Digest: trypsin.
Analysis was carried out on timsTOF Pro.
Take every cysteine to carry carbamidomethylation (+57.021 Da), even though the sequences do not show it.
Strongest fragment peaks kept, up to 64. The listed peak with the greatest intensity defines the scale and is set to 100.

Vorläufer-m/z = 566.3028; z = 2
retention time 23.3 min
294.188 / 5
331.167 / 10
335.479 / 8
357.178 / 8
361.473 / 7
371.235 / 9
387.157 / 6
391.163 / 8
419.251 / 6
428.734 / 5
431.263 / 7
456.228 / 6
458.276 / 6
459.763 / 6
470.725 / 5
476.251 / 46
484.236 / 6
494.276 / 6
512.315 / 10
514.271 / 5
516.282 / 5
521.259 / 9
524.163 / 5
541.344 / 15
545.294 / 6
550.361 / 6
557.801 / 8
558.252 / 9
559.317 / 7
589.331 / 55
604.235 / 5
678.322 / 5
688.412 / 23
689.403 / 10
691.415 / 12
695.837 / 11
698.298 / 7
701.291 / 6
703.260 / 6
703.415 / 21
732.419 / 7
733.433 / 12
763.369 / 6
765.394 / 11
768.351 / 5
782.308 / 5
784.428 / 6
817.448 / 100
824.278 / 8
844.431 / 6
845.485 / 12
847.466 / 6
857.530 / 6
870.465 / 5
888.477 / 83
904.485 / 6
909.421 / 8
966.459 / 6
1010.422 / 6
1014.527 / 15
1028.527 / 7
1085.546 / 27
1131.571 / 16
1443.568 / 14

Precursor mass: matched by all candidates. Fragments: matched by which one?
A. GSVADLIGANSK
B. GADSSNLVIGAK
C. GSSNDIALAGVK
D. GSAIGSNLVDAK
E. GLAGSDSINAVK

Candidate A, GSVADLIGANSK. Matched ions (b and y): 6 for A, 0 for B, 1 for C, 1 for D and 1 for E.

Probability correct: 99%
Peak annotations:
y5+: 476.251
y6+: 589.331
y8+: 817.448
y9+: 888.477
y10++: 494.276
b9+: 784.428
y3-NH3+: 331.167
y9-H2O+: 870.465
p-NH3++: 557.801